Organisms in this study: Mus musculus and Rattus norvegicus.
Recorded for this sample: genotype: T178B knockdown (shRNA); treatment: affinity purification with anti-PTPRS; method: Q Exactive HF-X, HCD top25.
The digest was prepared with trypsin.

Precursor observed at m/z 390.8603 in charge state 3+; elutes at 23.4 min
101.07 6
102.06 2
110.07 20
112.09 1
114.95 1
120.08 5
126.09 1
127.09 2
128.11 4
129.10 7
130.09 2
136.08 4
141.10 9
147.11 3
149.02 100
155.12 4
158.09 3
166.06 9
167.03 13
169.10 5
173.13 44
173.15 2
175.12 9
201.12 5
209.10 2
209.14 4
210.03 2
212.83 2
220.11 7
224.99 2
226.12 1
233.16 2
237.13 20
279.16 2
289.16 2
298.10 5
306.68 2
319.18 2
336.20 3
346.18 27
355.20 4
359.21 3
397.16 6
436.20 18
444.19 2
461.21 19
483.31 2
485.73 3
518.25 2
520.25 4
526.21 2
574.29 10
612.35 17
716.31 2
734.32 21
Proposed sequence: TVVHC[+57.0215]LN[+0.9840]GGGR (prob. 99%)
Precursor mass error: -1.8 ppm
Explained intensity: 42%
Neutral mass: 1169.559 Da
Stretches of unproven order: T1-V2
Annotation: 110.07 -> Imm-H; 112.09 -> Imm-R-NH3; 158.09 -> y_1-NH3; 173.13 -> a_2; 175.12 -> y_1; 201.12 -> b_2; 289.16 -> y_3; 336.20 -> internal VVH; 346.18 -> y_4; 397.16 -> internal VHC[+57.0215]; 436.20 -> y_8++; 444.19 -> y_5-NH3; 461.21 -> y_5; 485.73 -> y_9++; 526.21 -> internal HC[+57.0215]LN[+0.9840]; 574.29 -> y_6; 734.32 -> y_7